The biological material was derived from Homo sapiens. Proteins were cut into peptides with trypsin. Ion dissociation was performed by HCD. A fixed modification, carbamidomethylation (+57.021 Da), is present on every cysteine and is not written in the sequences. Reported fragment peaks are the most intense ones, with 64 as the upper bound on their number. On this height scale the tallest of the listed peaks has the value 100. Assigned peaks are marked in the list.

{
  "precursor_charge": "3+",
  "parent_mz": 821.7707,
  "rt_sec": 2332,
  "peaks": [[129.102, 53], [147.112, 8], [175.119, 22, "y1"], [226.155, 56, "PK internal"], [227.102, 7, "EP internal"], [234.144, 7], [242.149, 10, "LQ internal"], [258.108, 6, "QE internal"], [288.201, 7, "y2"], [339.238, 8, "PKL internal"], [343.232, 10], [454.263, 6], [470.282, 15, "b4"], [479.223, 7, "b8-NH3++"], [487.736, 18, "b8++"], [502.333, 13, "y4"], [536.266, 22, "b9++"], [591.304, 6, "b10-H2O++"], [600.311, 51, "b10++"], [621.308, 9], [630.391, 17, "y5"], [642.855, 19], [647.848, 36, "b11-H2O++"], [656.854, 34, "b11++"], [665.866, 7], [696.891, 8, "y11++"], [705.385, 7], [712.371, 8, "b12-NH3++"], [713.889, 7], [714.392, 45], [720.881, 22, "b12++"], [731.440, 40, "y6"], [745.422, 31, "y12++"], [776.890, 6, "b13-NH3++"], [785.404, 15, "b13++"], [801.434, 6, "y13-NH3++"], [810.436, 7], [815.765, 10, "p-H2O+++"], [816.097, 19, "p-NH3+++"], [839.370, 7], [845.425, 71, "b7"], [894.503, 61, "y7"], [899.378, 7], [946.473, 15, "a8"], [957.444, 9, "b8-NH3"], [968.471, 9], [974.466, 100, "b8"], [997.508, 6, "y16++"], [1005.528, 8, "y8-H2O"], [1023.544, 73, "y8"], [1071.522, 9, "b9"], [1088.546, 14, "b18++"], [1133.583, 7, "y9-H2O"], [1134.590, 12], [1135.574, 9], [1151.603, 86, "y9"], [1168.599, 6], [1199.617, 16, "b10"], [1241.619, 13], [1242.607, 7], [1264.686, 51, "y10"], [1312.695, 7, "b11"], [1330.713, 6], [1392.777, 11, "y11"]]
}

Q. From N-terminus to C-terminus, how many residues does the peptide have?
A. 20 residues.

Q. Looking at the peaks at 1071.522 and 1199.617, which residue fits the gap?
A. Here the gap is 128.095, a match for lysine (K) with its residue mass of 128.095.

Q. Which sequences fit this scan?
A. KANRPYDEPKLQEYTQTILR 99%

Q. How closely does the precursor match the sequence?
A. Expected m/z 821.7712; deviation -0.6 ppm.

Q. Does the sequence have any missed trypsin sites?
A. Cleavage was missed after K1 and K10, for a total of 2.

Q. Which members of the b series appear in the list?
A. b4, b7, b8, b9, b10, b11, b12, b13 and b18.

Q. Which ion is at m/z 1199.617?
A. The peak at m/z 1199.617 comes from b10, that is, the first 10 residues (KANRPYDEPK), charge 1+.